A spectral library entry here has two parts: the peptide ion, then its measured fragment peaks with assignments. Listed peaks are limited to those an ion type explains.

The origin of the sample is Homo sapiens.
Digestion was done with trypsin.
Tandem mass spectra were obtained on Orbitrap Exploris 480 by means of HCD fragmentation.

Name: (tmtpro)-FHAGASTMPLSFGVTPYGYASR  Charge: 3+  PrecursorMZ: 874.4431
110.071, Intensität 57 <imm(H)>
120.081, Intensität 30 <imm(F)>
136.076, Intensität 38 <imm(Y)>
175.119, Intensität 45 <y1>
183.149, Intensität 30 <int. PL-CO>
211.144, Intensität 21 <int. PL>
280.165, Intensität 24 <int. PLS-H2O>
292.129, Intensität 10 <int. SFG>
295.175, Intensität 46 <b2²⁺>
298.176, Intensität 15 <int. PLS>
305.214, Intensität 40 <cleaved tag>
318.145, Intensität 12 <int. PYG>
330.693, Intensität 27 <b3²⁺>
359.204, Intensität 100 <b4²⁺>
394.722, Intensität 73 <b5²⁺>
429.233, Intensität 33 <b6-H2O²⁺>
438.238, Intensität 25 <b6²⁺>
452.283, Intensität 45 <b1>
479.757, Intensität 64 <b7-H2O²⁺>
488.763, Intensität 14 <b7²⁺>
561.345, Intensität 13 <a2>
589.342, Intensität 33 <b2>
660.381, Intensität 14 <b3>
717.401, Intensität 12 <b4>
788.439, Intensität 16 <b5>
796.360, Intensität 10 <y7-NH3>
813.389, Intensität 50 <y7>
914.435, Intensität 23 <y8>
958.507, Intensität 16 <b7-H2O>
976.520, Intensität 11 <b7>
1013.504, Intensität 10 <y9>
1070.528, Intensität 38 <y10>
1217.597, Intensität 13 <y11>
1218.599, Intensität 20 <y11 isotope>
1304.631, Intensität 25 <y12>
1305.631, Intensität 29 <y12 isotope>
1514.764, Intensität 27 <y14>
1515.768, Intensität 33 <y14 isotope>
Probability correct: 99%

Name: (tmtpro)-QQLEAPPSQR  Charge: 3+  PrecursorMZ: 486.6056
112.087, Intensität 6 <imm(R-NH3)>
158.092, Intensität 7 <y1-NH3>
175.119, Intensität 48 <y1>
243.134, Intensität 6 <int. LE>
244.134, Intensität 7 <y4²⁺>
292.661, Intensität 24 <y5²⁺>
305.214, Intensität 60 <cleaved tag>
390.209, Intensität 8 <y3>
405.277, Intensität 10 <a1>
433.273, Intensität 94 <b1>
470.235, Intensität 13 <y4-NH3>
533.336, Intensität 14 <a2>
561.331, Intensität 100 <b2>
567.287, Intensität 19 <y5-NH3>
584.315, Intensität 69 <y5>
646.421, Intensität 6 <a3>
655.352, Intensität 42 <y6>
674.416, Intensität 19 <b3>
766.384, Intensität 8 <y7-H2O>
784.393, Intensität 25 <y7>
803.458, Intensität 12 <b4>
Probability correct: 99%

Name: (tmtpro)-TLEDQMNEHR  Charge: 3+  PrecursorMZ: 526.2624
110.071, Intensität 35 <imm(H)>
112.087, Intensität 7 <imm(R-NH3)>
156.592, Intensität 3 <y2²⁺>
157.108, Intensität 3 <y1-H2O>
158.092, Intensität 11 <y1-NH3>
175.119, Intensität 69 <y1>
212.108, Intensität 3 <y3-H2O²⁺>
227.066, Intensität 16 <int. ED-H2O>
244.093, Intensität 11 <int. DQ>
245.077, Intensität 4 <int. ED>
249.098, Intensität 5 <int. EH-H2O>
267.108, Intensität 4 <int. EH>
294.167, Intensität 4 <y2-H2O>
295.151, Intensität 11 <y2-NH3>
305.214, Intensität 11 <cleaved tag>
312.178, Intensität 48 <y2>
363.141, Intensität 3 <int. NEH-H2O>
378.267, Intensität 9 <a1>
381.151, Intensität 4 <int. NEH>
399.170, Intensität 4 <y6-NH3²⁺>
406.262, Intensität 100 <b1>
423.209, Intensität 8 <y3-H2O>
441.220, Intensität 14 <y3>
491.351, Intensität 11 <a2>
501.335, Intensität 11 <b2-H2O>
519.346, Intensität 66 <b2>
521.209, Intensität 3 <y8-NH3²⁺>
538.236, Intensität 11 <y4-NH3>
555.263, Intensität 44 <y4>
620.393, Intensität 7 <a3>
648.388, Intensität 35 <b3>
669.276, Intensität 4 <y5-NH3>
686.303, Intensität 33 <y5>
745.405, Intensität 3 <b4-H2O>
763.415, Intensität 32 <b4>
797.335, Intensität 24 <y6-NH3>
814.362, Intensität 12 <y6>
863.477, Intensität 3 <a5>
891.473, Intensität 10 <b5>
912.363, Intensität 3 <y7-NH3>
929.388, Intensität 7 <y7>
Probability correct: 99%